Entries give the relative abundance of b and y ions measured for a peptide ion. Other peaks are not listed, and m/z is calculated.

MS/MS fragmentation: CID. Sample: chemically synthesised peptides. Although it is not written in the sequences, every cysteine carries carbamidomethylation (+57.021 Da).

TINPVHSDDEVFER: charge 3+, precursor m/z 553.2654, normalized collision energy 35
215.139 6 b2
329.182 1 b3
451.230 2 y3
665.307 13 y11^2
722.329 100 y12^2

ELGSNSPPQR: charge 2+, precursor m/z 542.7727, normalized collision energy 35
175.119 5 y1
243.134 4 b2
303.178 1 y2
387.187 1 b4
393.199 4 y7^2
400.230 13 y3
421.709 11 y8^2
478.251 2 y9^2
497.283 100 y4
501.230 5 b5
584.315 41 y5
588.262 7 b6
698.358 14 y6
785.390 4 y7
842.411 21 y8
910.427 2 b9

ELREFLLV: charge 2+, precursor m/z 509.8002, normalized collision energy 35
231.170 20 y2
243.134 2 b2
344.254 3 y3
394.719 8 b6^2
399.235 8 b3
445.279 2 y7^2
451.261 100 b7^2
491.323 19 y4
528.278 3 b4
620.365 2 y5
675.346 5 b5
776.466 2 y6
788.430 45 b6
901.514 34 b7

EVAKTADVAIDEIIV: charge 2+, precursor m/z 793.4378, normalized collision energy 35
231.170 2 y2
300.155 1 b3
358.185 7 b7^2
428.250 1 b4
443.237 2 b9^2
499.779 2 b10^2
529.298 1 b5
557.293 3 b11^2
588.324 4 y5
600.335 4 b6
621.814 47 b12^2
678.356 100 b13^2
701.408 5 y6
715.362 5 b7
734.898 39 b14^2
772.445 13 y7
814.430 22 b8
871.513 2 y8
885.468 11 b9
986.540 2 y9
998.552 23 b10
1057.578 1 y10
1113.579 4 b11
1242.621 17 b12
1355.705 28 b13
1357.757 2 y13